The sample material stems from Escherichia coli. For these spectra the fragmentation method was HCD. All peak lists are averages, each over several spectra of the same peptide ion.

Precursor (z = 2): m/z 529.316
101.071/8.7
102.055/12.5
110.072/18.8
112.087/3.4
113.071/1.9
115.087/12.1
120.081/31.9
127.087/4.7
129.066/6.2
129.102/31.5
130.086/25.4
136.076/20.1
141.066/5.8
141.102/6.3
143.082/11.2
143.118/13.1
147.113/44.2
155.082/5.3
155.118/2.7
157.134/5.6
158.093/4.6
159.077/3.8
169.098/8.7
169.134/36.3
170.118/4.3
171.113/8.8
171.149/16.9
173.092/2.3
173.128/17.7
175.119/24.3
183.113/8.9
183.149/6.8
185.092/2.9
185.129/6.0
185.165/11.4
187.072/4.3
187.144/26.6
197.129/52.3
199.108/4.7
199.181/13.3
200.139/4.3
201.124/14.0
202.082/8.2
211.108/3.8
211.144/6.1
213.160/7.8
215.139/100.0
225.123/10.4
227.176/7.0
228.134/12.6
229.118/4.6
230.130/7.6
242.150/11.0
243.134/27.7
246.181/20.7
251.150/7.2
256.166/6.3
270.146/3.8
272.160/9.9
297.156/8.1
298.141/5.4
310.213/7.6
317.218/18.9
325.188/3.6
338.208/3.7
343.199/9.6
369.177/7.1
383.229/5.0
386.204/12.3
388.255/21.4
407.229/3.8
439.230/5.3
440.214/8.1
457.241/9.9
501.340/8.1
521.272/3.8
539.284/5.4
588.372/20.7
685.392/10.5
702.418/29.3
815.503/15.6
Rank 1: ELLNSLAAVK
Assignment confidence: 99%
Modifications: none | Calculated mass: 1056.6179 Da | Share of listed intensity explained: 44% | Bonds covered: 8 of 9 | Source protein: DNA-binding protein H-NS (hns, P0ACF8) | Organism: Escherichia coli | Order not shown by the fragments: E1-L2
What each peak is:
102.055 → a1
129.102 → y1-H2O
130.086 → y1-NH3
147.113 → y1
215.139 → a2
225.123 → b2-H2O
242.150 → int AAV
243.134 → b2
246.181 → y2
256.166 → int LAA
272.160 → int SLA
317.218 → y3
338.208 → b3-H2O
343.199 → y7-NH3(2+)
386.204 → int NSLA
388.255 → y4
501.340 → y5
539.284 → b5-H2O
588.372 → y6
685.392 → y7-NH3
702.418 → y7
815.503 → y8